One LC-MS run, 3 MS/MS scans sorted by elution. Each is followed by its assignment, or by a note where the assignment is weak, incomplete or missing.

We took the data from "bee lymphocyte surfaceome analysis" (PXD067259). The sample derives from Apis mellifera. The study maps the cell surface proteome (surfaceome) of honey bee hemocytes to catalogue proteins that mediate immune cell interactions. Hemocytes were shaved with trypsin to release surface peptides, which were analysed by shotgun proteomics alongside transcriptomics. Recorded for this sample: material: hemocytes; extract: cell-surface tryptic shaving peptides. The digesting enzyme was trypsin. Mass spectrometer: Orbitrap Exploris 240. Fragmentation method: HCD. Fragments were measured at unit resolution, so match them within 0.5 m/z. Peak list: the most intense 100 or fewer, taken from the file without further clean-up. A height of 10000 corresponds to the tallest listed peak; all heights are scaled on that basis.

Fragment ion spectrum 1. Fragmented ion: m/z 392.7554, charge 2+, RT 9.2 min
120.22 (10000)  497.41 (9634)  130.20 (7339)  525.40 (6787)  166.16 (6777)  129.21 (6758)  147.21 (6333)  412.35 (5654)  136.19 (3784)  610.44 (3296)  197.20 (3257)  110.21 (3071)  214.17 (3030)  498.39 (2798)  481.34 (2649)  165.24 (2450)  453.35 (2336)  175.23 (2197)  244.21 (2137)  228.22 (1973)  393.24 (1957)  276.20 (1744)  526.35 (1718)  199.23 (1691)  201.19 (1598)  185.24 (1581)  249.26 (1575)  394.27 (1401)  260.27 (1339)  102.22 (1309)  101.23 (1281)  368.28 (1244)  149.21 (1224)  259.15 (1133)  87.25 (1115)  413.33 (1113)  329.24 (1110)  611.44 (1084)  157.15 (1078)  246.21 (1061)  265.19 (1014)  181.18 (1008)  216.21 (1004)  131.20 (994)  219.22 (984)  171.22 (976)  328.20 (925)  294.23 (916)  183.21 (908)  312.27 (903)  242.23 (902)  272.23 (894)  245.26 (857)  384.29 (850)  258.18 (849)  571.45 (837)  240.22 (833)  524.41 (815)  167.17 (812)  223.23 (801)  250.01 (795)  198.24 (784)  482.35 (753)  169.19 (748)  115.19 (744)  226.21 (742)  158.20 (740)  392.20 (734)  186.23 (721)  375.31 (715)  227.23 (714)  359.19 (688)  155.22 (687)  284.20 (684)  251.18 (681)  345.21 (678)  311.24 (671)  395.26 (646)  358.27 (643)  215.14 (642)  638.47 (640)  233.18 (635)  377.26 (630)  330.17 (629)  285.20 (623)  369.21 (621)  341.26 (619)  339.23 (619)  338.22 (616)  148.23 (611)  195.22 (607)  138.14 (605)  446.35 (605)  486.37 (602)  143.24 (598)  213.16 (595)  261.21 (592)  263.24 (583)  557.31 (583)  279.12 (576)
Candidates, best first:
  GRPTIIK (prob. 35%)
Measured neutral mass: 783.496 Da
Peaks accounted for: b5 = 525.40; y1-H2O = 129.21; y1 = 147.21; b4 = 412.35; b2-NH3 = 197.20; b2 = 214.17; b5 M+1 = 526.35; y2 = 260.27; b4 M+1 = 413.33; b3-NH3 = 294.23; y2-H2O = 242.23; y5 = 571.45; b3 = 311.24; b6 = 638.47

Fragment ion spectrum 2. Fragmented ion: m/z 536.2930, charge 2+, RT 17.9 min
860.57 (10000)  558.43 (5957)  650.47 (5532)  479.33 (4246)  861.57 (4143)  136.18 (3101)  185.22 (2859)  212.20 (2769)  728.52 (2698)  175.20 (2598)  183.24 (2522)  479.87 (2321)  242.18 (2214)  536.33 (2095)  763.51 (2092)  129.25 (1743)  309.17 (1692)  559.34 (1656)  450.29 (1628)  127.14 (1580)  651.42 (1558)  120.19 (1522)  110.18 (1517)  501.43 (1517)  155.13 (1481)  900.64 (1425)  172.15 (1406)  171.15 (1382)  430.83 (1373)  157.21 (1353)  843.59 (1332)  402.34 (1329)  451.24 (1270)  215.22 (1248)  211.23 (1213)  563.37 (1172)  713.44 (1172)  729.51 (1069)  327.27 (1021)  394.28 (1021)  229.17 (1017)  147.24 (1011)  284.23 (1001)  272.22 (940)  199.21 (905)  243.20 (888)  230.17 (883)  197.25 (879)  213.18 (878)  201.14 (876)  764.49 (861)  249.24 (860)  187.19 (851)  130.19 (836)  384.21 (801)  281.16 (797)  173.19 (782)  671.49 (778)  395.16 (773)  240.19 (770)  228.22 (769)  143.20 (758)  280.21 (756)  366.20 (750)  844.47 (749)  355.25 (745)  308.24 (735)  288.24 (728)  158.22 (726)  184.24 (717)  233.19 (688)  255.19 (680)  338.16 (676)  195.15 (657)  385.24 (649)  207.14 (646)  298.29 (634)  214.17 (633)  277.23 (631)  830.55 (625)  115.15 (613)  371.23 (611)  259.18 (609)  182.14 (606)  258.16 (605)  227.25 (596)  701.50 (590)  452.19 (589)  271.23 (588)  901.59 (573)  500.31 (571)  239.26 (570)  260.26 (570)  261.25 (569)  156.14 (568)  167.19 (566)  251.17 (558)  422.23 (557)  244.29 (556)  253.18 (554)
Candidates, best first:
  GGPPISLSSTR (prob. 99%)
Protein match: Myosin heavy chain, non-muscle isoform X1 (412092, A0A7M7GY82)
Measured neutral mass: 1070.571 Da
Peaks accounted for: y8 = 860.57; y6 = 650.47; y9^2+ = 479.33; y8 M+1 = 861.57; b3 = 212.20; y1 = 175.20; y7 = 763.51; b4 = 309.17; y4 = 450.29; y6 M+1 = 651.42; y8^2+ = 430.83; y1-H2O = 157.21; y5 = 563.37; y7 M+1 = 764.49; a4 = 281.16; b2 = 115.15; y2-NH3 = 259.18; b5 = 422.23

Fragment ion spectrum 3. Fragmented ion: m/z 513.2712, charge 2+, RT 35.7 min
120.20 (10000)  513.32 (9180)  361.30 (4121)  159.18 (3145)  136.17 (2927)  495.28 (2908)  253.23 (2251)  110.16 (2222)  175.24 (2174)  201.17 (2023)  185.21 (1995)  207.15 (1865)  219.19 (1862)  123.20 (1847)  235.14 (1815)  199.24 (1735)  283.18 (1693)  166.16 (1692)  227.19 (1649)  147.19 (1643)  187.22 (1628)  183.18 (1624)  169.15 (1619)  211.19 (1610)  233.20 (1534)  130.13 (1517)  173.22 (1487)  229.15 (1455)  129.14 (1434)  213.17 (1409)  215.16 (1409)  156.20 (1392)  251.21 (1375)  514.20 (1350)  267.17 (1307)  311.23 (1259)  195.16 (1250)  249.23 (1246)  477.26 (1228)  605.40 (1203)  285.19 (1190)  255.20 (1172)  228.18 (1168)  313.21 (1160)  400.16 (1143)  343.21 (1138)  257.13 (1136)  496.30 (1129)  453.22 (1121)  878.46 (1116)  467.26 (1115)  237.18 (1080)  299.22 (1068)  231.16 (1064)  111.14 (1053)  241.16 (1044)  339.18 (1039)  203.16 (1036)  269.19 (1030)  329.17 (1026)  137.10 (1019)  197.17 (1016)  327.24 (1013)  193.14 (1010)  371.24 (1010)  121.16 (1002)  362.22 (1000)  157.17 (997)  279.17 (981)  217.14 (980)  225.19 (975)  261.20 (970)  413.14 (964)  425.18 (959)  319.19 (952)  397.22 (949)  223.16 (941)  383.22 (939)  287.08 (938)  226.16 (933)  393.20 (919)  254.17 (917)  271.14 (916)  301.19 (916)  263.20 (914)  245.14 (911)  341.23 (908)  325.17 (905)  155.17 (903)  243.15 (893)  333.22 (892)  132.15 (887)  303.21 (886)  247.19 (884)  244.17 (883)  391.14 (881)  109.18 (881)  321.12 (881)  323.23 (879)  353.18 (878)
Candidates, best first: no confident match
Measured neutral mass: 1024.528 Da